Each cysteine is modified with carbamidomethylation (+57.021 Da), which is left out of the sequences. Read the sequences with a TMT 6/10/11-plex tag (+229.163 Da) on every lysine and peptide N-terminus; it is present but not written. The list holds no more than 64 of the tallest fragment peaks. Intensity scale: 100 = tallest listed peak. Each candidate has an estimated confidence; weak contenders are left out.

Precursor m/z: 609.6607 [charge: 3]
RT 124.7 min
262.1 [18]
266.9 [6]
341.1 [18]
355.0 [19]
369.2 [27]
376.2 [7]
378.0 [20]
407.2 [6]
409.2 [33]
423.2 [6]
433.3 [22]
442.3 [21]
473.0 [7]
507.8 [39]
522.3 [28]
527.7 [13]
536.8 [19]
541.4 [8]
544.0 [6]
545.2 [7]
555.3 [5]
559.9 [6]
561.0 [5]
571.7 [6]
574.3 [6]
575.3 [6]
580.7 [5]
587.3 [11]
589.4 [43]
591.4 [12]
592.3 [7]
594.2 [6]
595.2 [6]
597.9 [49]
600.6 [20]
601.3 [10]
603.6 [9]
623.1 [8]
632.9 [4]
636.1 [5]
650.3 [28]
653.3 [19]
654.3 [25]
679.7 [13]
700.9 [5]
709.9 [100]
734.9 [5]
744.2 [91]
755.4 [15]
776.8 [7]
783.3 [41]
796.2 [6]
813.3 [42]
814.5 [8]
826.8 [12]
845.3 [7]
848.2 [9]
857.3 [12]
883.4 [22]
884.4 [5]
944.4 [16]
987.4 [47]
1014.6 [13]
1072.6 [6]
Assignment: VPDLTQMYQLFSR - confident
Modified residues: only the fixed ones
Molecular formula: C80[13C]4H132N19[15N]O23S
Precursor error: +0.2 ppm
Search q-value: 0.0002
Source protein: Cullin-4A (Cul4a, Q3TCH7)
Position in protein: 316-328
Taxon: Mus musculus
Precursor neutral mass: 1825.960 Da
Identified fragments:
| m/z | ion |
|---|---|
| 262.1 | y2 |
| 407.2 | y6++ |
| 409.2 | y3 |
| 433.3 | b6-H2O++ |
| 442.3 | b6++ |
| 507.8 | b7++ |
| 522.3 | y4 |
| 527.7 | y8-H2O++ |
| 536.8 | y8++ |
| 587.3 | y9++ |
| 589.4 | b8++ |
| 603.6 | prec-H2O+++ |
| 650.3 | y5 |
| 653.3 | b9++ |
| 654.3 | b4 |
| 700.9 | b10-H2O++ |
| 709.9 | b10++ |
| 755.4 | b5 |
| 783.3 | b11++ |
| 813.3 | y6 |
| 826.8 | b12++ |
| 883.4 | b6 |
| 884.4 | b6 iso1 |
| 944.4 | y7 |
| 1014.6 | b7 |
| 1072.6 | y8 |

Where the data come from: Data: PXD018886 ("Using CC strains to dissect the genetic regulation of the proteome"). Species: Mus musculus. Experimental condition: material: liver; strain: Collaborative Cross inbred strains (mixed); mixed: 10 Collaborative Cross mice of both sexes plus pooled reference channel. The enzyme used for digestion was trypsin. Acquisition details: instrument Orbitrap Fusion Lumos, fragmentation CID. Low-resolution MS/MS; allow 0.5 m/z on fragment masses.